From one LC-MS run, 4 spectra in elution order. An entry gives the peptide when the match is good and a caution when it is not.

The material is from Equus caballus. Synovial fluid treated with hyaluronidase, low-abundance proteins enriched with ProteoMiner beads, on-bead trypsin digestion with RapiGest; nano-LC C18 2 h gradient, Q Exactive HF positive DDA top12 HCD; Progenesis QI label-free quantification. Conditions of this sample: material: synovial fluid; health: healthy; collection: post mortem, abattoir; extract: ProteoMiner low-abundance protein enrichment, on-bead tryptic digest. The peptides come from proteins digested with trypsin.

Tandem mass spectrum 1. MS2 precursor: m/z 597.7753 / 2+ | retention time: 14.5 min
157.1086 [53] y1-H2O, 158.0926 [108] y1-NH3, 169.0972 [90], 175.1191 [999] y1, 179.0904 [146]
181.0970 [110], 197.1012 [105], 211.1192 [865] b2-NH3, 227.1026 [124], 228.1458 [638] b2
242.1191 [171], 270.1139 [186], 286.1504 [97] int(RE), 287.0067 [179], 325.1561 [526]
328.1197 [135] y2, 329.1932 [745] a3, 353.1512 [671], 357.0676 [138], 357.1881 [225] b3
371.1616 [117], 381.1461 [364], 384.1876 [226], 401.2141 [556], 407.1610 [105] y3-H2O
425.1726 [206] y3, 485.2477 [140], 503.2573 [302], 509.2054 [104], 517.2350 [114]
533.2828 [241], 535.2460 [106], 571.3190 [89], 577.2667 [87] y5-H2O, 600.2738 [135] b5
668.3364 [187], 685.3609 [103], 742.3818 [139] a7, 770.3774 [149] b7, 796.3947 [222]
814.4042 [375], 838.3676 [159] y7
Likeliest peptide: AREENAVPER and an aluminium ion in place of three protons (+23.958 Da), position not fixed by the fragments [high, 90%]

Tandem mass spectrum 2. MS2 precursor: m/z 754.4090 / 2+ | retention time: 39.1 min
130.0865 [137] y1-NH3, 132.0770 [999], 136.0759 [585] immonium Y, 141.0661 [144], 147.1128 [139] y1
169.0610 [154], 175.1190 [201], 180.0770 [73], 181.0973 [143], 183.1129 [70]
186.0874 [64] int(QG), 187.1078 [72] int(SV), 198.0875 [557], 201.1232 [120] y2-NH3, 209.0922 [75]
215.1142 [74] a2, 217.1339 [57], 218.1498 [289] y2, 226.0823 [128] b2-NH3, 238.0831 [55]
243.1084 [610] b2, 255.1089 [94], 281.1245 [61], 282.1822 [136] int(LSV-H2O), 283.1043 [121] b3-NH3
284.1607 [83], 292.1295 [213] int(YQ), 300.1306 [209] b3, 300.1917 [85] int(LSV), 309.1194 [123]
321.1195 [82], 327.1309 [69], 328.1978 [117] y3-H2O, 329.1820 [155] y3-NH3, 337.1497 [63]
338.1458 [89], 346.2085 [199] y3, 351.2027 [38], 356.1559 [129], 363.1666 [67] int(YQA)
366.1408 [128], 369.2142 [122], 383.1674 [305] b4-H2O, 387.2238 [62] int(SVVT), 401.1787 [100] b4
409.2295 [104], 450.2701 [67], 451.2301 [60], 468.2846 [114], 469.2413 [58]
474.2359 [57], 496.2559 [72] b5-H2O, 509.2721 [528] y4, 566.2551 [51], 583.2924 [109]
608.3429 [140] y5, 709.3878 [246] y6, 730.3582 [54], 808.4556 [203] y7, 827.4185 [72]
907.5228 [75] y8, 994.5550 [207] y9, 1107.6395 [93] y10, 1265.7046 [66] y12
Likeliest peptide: [Carbamidomethyl]-GQGTLSVVTVYQAK [moderate, 65%]

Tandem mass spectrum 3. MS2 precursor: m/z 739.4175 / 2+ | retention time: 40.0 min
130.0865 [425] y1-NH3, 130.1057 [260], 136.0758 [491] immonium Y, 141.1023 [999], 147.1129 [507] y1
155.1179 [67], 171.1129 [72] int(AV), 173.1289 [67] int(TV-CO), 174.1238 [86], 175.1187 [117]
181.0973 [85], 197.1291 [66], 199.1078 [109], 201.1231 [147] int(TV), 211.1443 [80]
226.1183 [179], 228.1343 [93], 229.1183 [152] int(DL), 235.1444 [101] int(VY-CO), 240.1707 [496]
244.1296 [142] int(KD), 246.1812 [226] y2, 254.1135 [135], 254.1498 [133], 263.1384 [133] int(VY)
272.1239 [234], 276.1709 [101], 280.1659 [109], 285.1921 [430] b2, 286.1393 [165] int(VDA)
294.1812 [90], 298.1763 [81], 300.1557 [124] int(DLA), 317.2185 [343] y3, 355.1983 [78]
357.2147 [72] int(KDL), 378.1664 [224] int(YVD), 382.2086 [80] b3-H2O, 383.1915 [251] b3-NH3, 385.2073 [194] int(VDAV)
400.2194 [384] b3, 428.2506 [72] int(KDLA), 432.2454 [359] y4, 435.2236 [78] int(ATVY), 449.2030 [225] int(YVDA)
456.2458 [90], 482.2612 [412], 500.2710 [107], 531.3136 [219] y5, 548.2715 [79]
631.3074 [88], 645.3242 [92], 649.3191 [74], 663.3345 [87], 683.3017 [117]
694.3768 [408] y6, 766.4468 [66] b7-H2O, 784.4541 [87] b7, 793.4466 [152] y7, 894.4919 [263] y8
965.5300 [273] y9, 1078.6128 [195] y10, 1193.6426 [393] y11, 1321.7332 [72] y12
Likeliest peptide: [Carbamidomethyl]-VKDLATVYVDAVK [high, 85%]

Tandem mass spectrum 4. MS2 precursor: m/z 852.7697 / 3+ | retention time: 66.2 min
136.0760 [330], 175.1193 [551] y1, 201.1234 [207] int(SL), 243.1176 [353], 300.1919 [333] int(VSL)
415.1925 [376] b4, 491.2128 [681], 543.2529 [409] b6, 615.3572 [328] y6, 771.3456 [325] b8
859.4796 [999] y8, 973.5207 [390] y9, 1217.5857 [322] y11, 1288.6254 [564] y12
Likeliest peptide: [Carbamidomethyl]-VSNGAGPMVVSLVADENPFAQGALR [low, 40%]